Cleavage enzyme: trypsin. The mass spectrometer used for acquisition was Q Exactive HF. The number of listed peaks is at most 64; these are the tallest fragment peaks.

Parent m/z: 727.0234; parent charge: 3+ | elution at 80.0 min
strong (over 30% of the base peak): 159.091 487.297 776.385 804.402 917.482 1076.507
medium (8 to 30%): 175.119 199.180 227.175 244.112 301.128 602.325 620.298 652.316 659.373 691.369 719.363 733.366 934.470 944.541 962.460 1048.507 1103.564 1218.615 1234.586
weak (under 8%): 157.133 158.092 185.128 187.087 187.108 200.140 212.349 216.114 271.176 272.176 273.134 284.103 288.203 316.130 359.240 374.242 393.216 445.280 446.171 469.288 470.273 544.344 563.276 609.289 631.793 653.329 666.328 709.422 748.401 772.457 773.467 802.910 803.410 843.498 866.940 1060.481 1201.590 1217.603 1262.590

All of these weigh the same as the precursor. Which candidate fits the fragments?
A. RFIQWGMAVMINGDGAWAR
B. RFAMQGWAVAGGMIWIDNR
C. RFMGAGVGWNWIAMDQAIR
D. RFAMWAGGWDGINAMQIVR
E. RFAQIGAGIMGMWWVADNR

Option C. Totals of matched b and y ions: 1 for A, 1 for B, 18 for C, 2 for D and 2 for E.

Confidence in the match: highly likely
Assigned peaks: 175.119 y1 +R, 288.203 y2 +I, 359.240 y3 +A, 487.297 y4 +Q, 602.325 y5 +D, 733.366 y6 +M, 804.402 y7 +A, 917.482 y8 +I, 1103.564 y9 +W, 1217.603 y10 +N, 563.276 b5, 620.298 b6 +G, 719.363 b7 +V, 776.385 b8 +G, 962.460 b9 +W, 1076.507 b10 +N, 1262.590 b11 +W, 631.793 b11++, 158.092 y1-NH3, 271.176 y2-NH3, 469.288 y4-H2O, 470.273 y4-NH3, 273.134 b5-H2O++, 691.369 a7, 934.470 a9, 1048.507 a10, 1234.586 a11, 157.133 internal IA-CO, 185.128 internal IA, 301.128 internal WN, 446.171 internal AMDQ, 159.091 immonium W, 1218.615 y10 iso1